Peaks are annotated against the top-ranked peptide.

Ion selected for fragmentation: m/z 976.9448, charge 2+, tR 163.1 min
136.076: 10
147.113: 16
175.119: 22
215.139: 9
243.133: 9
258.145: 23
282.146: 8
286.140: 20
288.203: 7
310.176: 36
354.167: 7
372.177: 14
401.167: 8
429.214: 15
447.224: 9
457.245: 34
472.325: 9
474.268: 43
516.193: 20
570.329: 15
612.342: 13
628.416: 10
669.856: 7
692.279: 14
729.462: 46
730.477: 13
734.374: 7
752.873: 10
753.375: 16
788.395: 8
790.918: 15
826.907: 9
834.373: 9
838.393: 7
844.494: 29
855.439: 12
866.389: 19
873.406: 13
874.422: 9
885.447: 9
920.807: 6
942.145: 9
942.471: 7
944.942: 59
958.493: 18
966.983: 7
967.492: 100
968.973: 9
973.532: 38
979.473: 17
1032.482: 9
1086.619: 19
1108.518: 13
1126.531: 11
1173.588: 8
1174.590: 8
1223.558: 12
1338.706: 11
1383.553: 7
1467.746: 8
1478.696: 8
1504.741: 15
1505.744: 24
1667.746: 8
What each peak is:
147.11,y1 +K
310.18,y2 +Y
457.25,y3 +F
570.33,y4 +I
885.45,y6 +WE
1032.48,y7 +M(+15.99)
1667.75,y12
834.37,y12 2+
286.14,b2 +(+57.02)-VE
401.17,b3 +D
516.19,b4 +D
1383.55,b10
692.28,b10 2+
258.15,a2
944.94,p-CH4SO 2+
429.21,int. WEI
136.08,imm. Y
Candidate: (+57.02)-VEDDYNKM(+15.99)WEIFYK - 60%; or VE(+57.02)DDYNKM(+15.99)WEIFYK - 10%
The fragments leave the site open.
Precursor neutral mass: 1951.875 Da

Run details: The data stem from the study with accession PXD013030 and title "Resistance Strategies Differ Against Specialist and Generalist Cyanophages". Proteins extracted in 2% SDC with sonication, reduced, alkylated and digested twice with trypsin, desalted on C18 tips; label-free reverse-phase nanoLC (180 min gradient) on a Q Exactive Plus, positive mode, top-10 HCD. The peptides result from digestion with trypsin. Fragmentation by HCD.